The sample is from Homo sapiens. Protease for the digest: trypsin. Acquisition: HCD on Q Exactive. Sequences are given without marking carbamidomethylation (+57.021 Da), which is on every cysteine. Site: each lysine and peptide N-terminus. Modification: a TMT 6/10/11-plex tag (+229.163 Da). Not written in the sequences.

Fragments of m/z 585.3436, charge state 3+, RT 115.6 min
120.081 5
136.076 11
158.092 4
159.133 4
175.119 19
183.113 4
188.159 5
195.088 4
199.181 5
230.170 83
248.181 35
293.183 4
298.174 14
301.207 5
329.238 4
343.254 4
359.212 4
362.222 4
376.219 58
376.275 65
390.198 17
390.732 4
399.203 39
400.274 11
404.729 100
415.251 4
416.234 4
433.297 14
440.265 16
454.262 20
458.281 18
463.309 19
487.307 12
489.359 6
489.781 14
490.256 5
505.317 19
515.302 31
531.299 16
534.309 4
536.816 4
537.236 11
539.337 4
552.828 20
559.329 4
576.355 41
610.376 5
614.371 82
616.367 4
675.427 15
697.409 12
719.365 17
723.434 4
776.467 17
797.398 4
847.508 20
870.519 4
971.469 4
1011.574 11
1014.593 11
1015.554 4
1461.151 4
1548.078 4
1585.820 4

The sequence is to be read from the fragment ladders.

The precursor has m/z 585.3436 and charge 3+, which gives a neutral mass of 1753.009 Da.

Stepping through the y ions from the C-terminus, beginning from water plus a proton (19.018):
y1 376.275: +357.257 = K(+229.16)
y2 505.317: +129.042 = E
y3 576.355: +71.038 = A
y4 675.427: +99.072 = V
y5 776.467: +101.040 = T
y6 847.508: +71.041 = A
End of the y ladder to MH+: 906.51 = an open gap

The b ladder begins at 1.007 (a proton) and is read from the N-terminus:
b1 359.212: +358.205 = E with the terminal +229.16
b2 416.234: +57.022 = G
b3 515.302: +99.068 = V
b4 614.371: +99.069 = V

Across the two ladders, b 614.371 to the complement of y 847.508: 293.14 = a mass that would fit H + R

These singly charged ions give only part of the sequence: EGVV<gap 293.14>ATVAEK.

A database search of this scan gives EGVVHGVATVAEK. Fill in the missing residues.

293.14 = HGV (calculated 293.149)
Total: 1753.014 Da calculated, 1753.009 Da from the precursor.

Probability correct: 0.99
Matched peaks:
404.729 b6 2+
230.170 whole tag
614.371 b4
376.275 y1
376.219 b5 2+
576.355 y3
515.302 b3
847.508 y6
454.262 b7 2+
505.317 y2
776.467 y5
531.299 b9-H2O 2+
675.427 y4
489.781 b8 2+
487.307 a3
359.212 b1
195.088 internal HG
416.234 b2
559.329 y3-NH3
415.251 y6-H2O 2+